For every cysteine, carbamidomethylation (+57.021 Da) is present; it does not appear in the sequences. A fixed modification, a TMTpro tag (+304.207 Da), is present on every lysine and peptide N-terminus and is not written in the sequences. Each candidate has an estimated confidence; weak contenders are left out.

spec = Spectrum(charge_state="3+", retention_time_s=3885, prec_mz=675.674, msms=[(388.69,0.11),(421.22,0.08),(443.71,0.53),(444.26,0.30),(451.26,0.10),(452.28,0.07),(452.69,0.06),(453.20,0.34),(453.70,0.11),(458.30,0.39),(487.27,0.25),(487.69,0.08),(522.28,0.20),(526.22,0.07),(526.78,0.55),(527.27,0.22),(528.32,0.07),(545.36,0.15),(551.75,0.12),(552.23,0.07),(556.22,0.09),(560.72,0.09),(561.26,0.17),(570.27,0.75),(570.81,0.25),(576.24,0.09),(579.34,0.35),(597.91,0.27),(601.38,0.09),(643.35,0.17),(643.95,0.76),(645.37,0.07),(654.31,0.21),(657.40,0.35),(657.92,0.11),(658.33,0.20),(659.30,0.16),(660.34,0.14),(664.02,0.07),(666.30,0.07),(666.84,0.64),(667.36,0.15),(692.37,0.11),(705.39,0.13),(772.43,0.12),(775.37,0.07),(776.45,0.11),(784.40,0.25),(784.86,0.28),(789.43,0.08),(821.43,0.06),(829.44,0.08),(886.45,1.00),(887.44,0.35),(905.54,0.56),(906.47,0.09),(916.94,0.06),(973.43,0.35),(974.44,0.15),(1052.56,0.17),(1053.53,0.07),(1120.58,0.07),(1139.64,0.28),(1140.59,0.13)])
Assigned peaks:
y4 458.30
y5 545.36
y6 660.34
y7 789.43
y8 886.45
y8²⁺ 443.71
y9 973.43
y9²⁺ 487.27
y10 1120.58
y10²⁺ 560.72
b3 576.24
b4 705.39
b5 776.45
b6 905.54
b7 1052.56
b8 1139.64
b8²⁺ 570.27
b12²⁺ 784.86
y5-H2O 527.27
y6-NH3 643.35
b12-H2O²⁺ 775.37
b15-H2O²⁺ 916.94
y8 M+1 887.44
b6 M+1 906.47
y9 M+1 974.44
b7 M+1 1053.53
b8 M+1 1140.59
Match: VATEAEFSPEDSPSVR - 99%
Modified residues: only the fixed ones
Theoretical neutral mass: 2024.0023 Da
Backbone bonds with an ion: 10 of 15
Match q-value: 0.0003

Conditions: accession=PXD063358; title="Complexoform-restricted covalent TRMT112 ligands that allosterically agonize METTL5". Sample organism: Homo sapiens. Digestion enzyme: trypsin. Fragmentation was done with CID. Fragments were measured at unit resolution, so match them within 0.5 m/z.